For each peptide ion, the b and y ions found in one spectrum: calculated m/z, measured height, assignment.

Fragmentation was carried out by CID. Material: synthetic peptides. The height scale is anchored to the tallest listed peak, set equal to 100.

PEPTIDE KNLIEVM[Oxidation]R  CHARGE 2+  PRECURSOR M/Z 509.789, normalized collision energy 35
175.119 3 y1
243.145 6 b2
322.154 4 y2
356.229 7 b3
388.720 1 y6++
421.223 15 y3
445.742 1 y7++
469.313 37 b4
550.265 36 y4
598.356 6 b5
663.349 45 y5
697.424 2 b6
776.433 40 y6
844.460 3 b7
890.476 100 y7

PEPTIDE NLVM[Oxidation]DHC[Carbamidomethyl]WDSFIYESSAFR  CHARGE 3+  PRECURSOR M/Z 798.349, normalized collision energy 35
284.148 2 y5++
322.187 8 y2
327.203 1 b3
393.224 11 y3
430.201 5 y7++
480.257 21 y4
486.743 3 y8++
536.721 1 b8++
560.277 3 y9++
567.289 36 y5
589.265 3 b5
594.234 5 b9++
637.750 8 b10++
661.307 5 y11++
696.331 39 y6
711.284 53 b11++
726.324 2 b6
754.346 12 y12++
767.826 82 b12++
834.362 1 y13++
849.358 23 b13++
859.394 100 y7
886.355 2 b7
902.891 2 y14++
913.879 40 b14++
957.395 25 b15++
960.404 3 y15++
972.479 27 y8
1000.911 10 b16++
1033.922 4 y16++
1036.430 14 b17++
1072.434 3 b8
1083.456 15 y17++
1109.964 9 b18++
1119.547 4 y9
1187.461 4 b9
1206.579 3 y10
1274.493 3 b10
1321.606 1 y11
1421.561 8 b11
1534.645 5 b12

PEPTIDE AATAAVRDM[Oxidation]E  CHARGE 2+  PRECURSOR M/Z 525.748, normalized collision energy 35
244.129 14 b3
295.096 6 y2
315.166 12 b4
321.190 2 b7++
368.668 28 y6++
378.704 1 b8++
386.203 30 b5
404.187 4 y7++
410.123 24 y3
452.221 41 b9++
454.711 100 y8++
485.272 38 b6
490.229 10 y9++
566.224 67 y4
641.373 28 b7
665.292 86 y5
736.329 63 y6
756.400 9 b8
807.367 29 y7
903.435 16 b9
908.414 13 y8

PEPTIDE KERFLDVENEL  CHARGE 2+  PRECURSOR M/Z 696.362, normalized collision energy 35
261.145 3 y2
337.703 2 b5++
375.187 7 y3
395.216 3 b6++
414.246 4 b3
444.751 2 b7++
504.230 7 y4
509.272 11 b8++
561.314 2 b4
566.293 27 b9++
567.793 4 y9++
603.298 11 y5
630.815 100 b10++
632.314 9 y10++
674.398 35 b5
718.325 2 y6
789.425 43 b6
888.494 25 b7
978.478 3 y8
1017.536 26 b8
1131.579 6 b9
1134.579 2 y9
1263.622 6 y10

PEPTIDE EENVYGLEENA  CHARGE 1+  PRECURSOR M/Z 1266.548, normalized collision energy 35
462.183 3 y4
472.204 2 b4
575.267 5 y5
632.289 21 y6
635.267 11 b5
692.289 6 b6
795.352 84 y7
805.373 62 b7
894.420 13 y8
934.415 83 b8
1008.463 24 y9
1063.458 100 b9
1177.501 84 b10

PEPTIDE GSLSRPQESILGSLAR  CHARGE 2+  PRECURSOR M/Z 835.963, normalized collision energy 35
345.177 2 b4
359.240 2 y3
428.220 1 b8++
446.272 2 y4
471.736 1 b9++
473.272 3 y9++
501.278 19 b5
503.294 9 y5
528.278 2 b10++
537.301 2 y10++
584.820 2 b11++
585.828 6 y11++
598.331 2 b6
613.330 2 b12++
616.378 9 y6
656.846 4 b13++
663.878 3 y12++
707.394 7 y13++
726.389 4 b7
729.462 6 y7
748.907 2 b15++
763.936 6 y14++
807.452 3 y15++
816.494 37 y8
855.432 22 b8
942.464 4 b9
945.536 10 y9
1055.548 14 b10
1073.595 4 y10
1168.632 13 b11
1170.648 100 y11
1225.654 8 b12
1312.686 7 b13
1425.770 5 b14
1496.807 19 b15

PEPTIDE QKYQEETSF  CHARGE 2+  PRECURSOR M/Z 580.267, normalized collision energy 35
166.086 17 y1
253.118 60 y2
257.161 4 b2
354.166 25 y3
403.688 6 b6++
420.224 21 b3
454.211 8 b7++
483.209 32 y4
497.727 51 b8++
516.238 8 y8++
548.283 49 b4
612.251 26 y5
677.325 34 b5
740.310 15 y6
806.368 60 b6
903.373 15 y7
907.416 100 b7
994.448 100 b8

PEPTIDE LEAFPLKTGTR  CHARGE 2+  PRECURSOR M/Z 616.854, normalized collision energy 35
243.134 16 b2
281.669 1 y5++
314.171 24 b3
333.188 3 y3
386.737 12 y7++
434.236 16 y4
460.272 19 y8++
461.239 6 b4
495.790 51 y9++
529.798 1 b10++
560.311 10 y10++
562.331 7 y5
675.415 6 y6
772.468 100 y7
900.519 1 b8
919.536 7 y8
990.573 16 y9
1058.588 2 b10

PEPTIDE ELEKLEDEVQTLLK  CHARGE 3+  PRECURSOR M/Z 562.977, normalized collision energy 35
187.144 2 y3++
243.134 11 b2
260.197 24 y2
301.697 7 y5++
307.181 1 b5++
351.231 12 y6++
371.703 17 b6++
372.177 5 b3
373.281 11 y3
415.753 7 y7++
429.216 13 b7++
473.266 29 y8++
474.329 49 y4
493.737 48 b8++
500.271 30 b4
537.787 11 y9++
543.272 88 b9++
594.330 10 y10++
602.387 71 y5
607.301 37 b10++
613.356 20 b5
657.825 15 b11++
658.377 9 y11++
701.456 39 y6
714.367 45 b12++
722.898 22 y12++
742.398 28 b6
770.909 100 b13++
779.440 16 y13++
830.498 10 y7
857.425 10 b7
945.525 11 y8
986.468 20 b8
1085.536 5 b9